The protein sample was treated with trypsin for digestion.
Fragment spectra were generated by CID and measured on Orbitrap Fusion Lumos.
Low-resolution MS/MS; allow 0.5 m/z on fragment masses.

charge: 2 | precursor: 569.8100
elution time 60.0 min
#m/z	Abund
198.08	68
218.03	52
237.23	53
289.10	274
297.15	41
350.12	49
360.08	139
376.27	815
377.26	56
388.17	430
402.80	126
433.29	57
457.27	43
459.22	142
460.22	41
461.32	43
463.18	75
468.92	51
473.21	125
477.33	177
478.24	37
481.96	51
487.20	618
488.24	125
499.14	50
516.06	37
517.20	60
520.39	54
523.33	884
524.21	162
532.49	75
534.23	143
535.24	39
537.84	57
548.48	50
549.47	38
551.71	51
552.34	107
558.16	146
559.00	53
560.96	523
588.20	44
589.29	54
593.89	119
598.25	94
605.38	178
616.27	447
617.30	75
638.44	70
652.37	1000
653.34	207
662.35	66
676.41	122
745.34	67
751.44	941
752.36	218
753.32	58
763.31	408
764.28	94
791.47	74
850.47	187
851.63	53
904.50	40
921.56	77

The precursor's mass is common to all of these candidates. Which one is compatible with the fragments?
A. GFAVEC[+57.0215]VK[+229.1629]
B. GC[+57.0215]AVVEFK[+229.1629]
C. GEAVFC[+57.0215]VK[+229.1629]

Select B (GC[+57.0215]AVVEFK[+229.1629]). The b and y ion matches total 3 for A, 13 for B and 2 for C.

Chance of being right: 99%
Fragment annotation:
ion	m/z
b2	218.03
b3	289.10
y1	376.27
y1+i	377.26
b4	388.17
a5	459.22
y6^2	461.32
b5	487.20
b5+i	488.24
y2	523.33
y2+i	524.21
p-18^2	560.96
b6-18	598.25
b6	616.27
b6+i	617.30
y3	652.37
y3+i	653.34
b7-18	745.34
y4	751.44
y4+i	752.36
b7	763.31
b7+i	764.28
y5	850.47
y5+i	851.63
y6-17	904.50
y6	921.56